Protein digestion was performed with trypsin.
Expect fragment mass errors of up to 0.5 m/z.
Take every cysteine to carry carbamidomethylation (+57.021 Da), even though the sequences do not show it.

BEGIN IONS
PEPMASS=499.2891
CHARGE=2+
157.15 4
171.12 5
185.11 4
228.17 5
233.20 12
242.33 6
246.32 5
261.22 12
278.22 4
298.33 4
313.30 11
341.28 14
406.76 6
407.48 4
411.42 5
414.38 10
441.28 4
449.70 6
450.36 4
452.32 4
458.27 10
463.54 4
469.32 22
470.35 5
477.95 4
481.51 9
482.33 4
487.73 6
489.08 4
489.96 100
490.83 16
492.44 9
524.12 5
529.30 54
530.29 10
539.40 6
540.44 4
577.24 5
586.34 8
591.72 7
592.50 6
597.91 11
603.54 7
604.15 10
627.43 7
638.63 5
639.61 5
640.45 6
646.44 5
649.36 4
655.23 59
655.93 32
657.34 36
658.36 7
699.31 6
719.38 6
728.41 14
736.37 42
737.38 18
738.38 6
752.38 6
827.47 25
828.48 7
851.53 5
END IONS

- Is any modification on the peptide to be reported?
  Modifications to report: none.

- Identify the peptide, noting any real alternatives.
    GLGLQPGEVK | 0.99

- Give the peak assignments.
  489.96 = parent-H2O++, 529.30 = y5, 657.34 = y6, 827.47 = y8, 469.32 = b5, 341.28 = b4, 313.30 = a4, 414.38 = y8++, 530.29 = y5 isotope, 658.36 = y6 isotope, 828.48 = y8 isotope, 752.38 = b8, 246.32 = y2, 470.35 = b5 isotope, 171.12 = b2, 851.53 = b9, 452.32 = b5-NH3, 441.28 = a5